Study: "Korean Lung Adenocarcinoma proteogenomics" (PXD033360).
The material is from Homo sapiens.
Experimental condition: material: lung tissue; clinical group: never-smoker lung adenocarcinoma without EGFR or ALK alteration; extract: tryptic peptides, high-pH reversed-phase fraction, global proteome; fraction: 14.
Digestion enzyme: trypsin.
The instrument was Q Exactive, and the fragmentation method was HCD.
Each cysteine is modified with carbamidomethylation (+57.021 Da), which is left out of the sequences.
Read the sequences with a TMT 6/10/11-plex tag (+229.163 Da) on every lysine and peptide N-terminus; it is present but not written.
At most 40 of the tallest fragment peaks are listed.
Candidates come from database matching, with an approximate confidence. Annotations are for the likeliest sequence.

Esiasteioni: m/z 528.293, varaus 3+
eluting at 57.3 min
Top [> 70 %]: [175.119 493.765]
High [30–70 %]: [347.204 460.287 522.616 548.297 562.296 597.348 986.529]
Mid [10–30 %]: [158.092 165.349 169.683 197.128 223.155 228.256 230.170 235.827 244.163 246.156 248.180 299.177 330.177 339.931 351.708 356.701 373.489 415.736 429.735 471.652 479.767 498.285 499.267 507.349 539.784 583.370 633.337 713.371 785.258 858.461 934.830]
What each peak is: y1+ (175.119), y2+ (246.156), y3+ (347.204), y4+ (460.287), y5+ (597.348), y5++ (299.177), b5+ (858.461), b5++ (429.735), b6+ (986.529), b6++ (493.765), b7++ (562.296), y1-NH3+ (158.092), y3-NH3+ (330.177), b2-NH3+ (498.285), b4-H2O++ (356.701), precursor-NH3+++ (522.616), cleaved tag (230.170)
Proposed sequence: RENTQQHITAR (prob. 0.99)
Chemical formula: C62[13C]4H112N23[15N]O21 | Monoisotopic mass: 1581.8538 Da | Share of listed intensity explained: 56% | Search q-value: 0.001 | Protein match: Cathepsin G (CTSG, P08311) | Protein positions: 82-92 | Neutral mass: 1581.857 Da | Order taken from the database: R1-Q5